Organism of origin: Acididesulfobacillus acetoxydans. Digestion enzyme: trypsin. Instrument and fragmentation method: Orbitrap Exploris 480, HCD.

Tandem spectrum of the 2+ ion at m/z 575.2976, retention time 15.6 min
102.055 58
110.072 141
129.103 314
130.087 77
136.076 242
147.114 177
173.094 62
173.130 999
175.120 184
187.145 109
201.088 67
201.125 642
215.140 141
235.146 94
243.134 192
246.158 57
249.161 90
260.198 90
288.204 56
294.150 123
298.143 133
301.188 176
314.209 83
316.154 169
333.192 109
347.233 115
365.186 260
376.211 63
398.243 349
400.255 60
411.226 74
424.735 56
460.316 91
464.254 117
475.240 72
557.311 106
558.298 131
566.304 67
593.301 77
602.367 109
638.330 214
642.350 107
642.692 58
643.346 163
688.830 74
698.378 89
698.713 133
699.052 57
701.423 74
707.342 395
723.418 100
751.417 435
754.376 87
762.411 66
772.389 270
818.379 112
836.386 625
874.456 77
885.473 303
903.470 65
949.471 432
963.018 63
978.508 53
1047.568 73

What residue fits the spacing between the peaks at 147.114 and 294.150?
The two peaks differ by 147.036; this matches methionine (M) with oxidation, residue mass 147.035.

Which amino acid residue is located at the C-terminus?
K = lysine.

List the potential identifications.
- SLIENEVAM(ox)K, 0.99

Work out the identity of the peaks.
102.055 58 E immonium
110.072 141 ?
129.103 314 y1-H2O
130.087 77 y1-NH3
136.076 242 ?
147.114 177 y1
173.094 62 ?
173.130 999 a2
175.120 184 ?
187.145 109 ?
201.088 67 ?
201.125 642 b2
215.140 141 internal IE-CO
235.146 94 ?
243.134 192 internal IE
246.158 57 ?
249.161 90 ?
260.198 90 ?
288.204 56 ?
294.150 123 y2
298.143 133 ?
301.188 176 y3-CH4SO
314.209 83 b3
316.154 169 ?
333.192 109 ?
347.233 115 ?
365.186 260 y3
376.211 63 ?
398.243 349 ?
400.255 60 y4-CH4SO
411.226 74 ?
424.735 56 ?
460.316 91 ?
464.254 117 y4
475.240 72 y8^2+
557.311 106 ?
558.298 131 ?
566.304 67 ?
593.301 77 y5
602.367 109 ?
638.330 214 ?
642.350 107 ?
642.692 58 ?
643.346 163 y6-CH4SO
688.830 74 ?
698.378 89 ?
698.713 133 ?
699.052 57 ?
701.423 74 ?
707.342 395 y6
723.418 100 ?
751.417 435 ?
754.376 87 ?
762.411 66 ?
772.389 270 y7-CH4SO
818.379 112 y7-H2O
836.386 625 y7
874.456 77 ?
885.473 303 y8-CH4SO
903.470 65 ?
949.471 432 y8
963.018 63 ?
978.508 53 ?
1047.568 73 ?

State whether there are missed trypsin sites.
Count: 0.

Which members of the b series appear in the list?
b2 and b3.

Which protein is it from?
Uncharacterized protein (DEACI_2496, A0A8S0XXK7), residues 20 to 29.

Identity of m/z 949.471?
The m/z 949.471 peak is y8, meaning the last 8 residues (IENEVAMK), charge 1+.